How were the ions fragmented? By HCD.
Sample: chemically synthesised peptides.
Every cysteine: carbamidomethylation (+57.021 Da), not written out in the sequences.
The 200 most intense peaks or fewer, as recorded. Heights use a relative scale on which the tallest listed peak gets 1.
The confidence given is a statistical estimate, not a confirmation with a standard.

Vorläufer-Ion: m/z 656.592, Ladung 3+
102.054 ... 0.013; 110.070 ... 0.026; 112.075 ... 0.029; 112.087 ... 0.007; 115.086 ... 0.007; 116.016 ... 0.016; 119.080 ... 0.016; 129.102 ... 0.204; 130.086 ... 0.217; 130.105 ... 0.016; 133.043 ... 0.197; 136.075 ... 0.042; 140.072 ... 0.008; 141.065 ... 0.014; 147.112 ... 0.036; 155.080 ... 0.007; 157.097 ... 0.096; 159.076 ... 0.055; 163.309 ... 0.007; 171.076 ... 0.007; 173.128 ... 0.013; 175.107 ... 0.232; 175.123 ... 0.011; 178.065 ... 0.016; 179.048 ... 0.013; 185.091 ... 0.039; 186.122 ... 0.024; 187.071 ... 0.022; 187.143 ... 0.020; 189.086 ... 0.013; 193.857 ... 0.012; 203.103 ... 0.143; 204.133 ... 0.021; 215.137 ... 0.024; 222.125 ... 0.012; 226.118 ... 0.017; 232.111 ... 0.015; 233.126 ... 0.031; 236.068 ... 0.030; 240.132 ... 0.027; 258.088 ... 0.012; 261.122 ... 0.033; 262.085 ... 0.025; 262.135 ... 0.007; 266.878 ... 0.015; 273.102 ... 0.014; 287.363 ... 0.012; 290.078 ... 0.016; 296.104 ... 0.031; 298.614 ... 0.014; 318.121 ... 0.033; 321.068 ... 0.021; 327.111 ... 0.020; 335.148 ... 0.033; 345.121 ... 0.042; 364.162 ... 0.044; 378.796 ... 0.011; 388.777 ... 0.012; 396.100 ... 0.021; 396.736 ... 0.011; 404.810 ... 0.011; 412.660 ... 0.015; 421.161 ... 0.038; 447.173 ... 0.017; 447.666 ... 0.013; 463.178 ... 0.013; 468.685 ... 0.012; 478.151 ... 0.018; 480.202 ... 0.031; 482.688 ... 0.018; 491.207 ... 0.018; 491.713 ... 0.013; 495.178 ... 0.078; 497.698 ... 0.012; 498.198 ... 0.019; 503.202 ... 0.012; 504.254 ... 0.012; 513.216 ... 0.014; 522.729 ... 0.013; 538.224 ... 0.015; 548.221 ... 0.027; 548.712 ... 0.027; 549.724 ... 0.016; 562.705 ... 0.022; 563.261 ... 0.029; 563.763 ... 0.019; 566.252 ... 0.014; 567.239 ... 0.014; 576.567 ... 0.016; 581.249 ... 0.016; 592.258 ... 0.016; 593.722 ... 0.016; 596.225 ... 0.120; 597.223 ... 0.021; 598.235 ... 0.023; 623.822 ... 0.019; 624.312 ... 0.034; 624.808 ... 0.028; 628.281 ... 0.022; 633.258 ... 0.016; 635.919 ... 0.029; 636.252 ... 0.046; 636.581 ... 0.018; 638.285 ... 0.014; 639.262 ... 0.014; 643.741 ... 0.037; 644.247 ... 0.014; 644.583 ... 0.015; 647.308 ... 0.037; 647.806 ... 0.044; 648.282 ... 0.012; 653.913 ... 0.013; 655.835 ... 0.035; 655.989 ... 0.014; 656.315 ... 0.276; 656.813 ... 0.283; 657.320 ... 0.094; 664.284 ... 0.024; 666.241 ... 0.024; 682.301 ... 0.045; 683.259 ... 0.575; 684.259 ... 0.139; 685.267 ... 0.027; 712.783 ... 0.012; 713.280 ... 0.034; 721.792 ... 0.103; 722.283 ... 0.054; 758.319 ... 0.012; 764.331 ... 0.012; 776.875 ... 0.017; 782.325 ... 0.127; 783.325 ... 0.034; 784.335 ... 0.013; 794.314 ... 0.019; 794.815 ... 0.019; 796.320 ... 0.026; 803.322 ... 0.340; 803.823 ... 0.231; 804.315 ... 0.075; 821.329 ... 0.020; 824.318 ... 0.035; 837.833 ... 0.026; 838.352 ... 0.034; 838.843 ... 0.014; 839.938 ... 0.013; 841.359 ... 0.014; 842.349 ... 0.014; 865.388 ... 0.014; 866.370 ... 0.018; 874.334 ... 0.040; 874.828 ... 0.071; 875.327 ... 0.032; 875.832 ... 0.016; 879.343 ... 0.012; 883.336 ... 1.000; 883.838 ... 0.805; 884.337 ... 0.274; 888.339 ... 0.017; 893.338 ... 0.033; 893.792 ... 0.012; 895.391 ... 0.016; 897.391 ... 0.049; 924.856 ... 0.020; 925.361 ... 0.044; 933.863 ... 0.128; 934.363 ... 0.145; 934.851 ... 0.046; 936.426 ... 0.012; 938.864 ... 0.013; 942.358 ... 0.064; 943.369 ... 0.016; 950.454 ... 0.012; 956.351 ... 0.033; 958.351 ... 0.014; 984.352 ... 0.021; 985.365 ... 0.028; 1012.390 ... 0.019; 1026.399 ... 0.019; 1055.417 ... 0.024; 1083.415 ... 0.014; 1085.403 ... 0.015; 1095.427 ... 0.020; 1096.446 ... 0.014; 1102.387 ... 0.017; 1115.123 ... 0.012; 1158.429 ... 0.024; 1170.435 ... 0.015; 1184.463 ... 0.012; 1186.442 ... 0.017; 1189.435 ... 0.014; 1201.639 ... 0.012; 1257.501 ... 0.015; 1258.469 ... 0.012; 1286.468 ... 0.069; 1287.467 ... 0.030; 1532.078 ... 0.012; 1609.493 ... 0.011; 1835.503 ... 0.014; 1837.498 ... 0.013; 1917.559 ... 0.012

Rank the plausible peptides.
1. TTCYRPSCCVSTCCR 0.99

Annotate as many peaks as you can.
y(2) (335.15), y(3) (495.18), y(4) (596.23), y(4)^2 (298.61), y(5) (683.26), y(6) (782.33), y(7) (942.36), y(8) (1102.39), y(9) (1189.44), y(10) (1286.47), y(10)^2 (643.74), y(11)^2 (721.79), y(12)^2 (803.32), y(13)^2 (883.34), y(14)^2 (933.86), b(2) (203.10), b(5) (682.30), b(7) (866.37), b(8) (1026.40), b(9) (1186.44), b(9)^2 (593.72), y(2)-NH3 (318.12), y(3)-NH3 (478.15), y(5)-NH3 (666.24), y(11)-H2O^2 (712.78), y(11)-NH3^2 (713.28), y(12)-H2O^2 (794.31), y(13)-H2O^2 (874.33), y(13)-NH3^2 (874.83), y(14)-H2O^2 (924.86), y(14)-NH3^2 (925.36), b(2)-H2O (185.09), b(3)-H2O (345.12), b(5)-H2O (664.28), a(2) (175.11), internal-ST-H2O (171.08), internal-ST (189.09), internal-TC (262.09), internal-CC (321.07), internal-CYR (480.20), internal-YRPS (504.25), internal-TCYR (581.25), imm R-NH3 (112.09), imm C(cam) (133.04), imm Y (136.08), y(4)+i (597.22), y(10)^2+i (644.25), y(5)+i (684.26), y(5)+2i (685.27), y(6)+i (783.33), y(6)+2i (784.34), y(12)-H2O^2+i (794.82), y(12)^2+i (803.82), y(13)-NH3^2+i (875.33), y(13)-NH3^2+2i (875.83), y(13)^2+i (883.84), y(13)^2+2i (884.34), y(14)^2+i (934.36), y(7)+i (943.37), y(10)+i (1287.47)

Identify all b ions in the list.
b2, b5, b7, b8 and b9.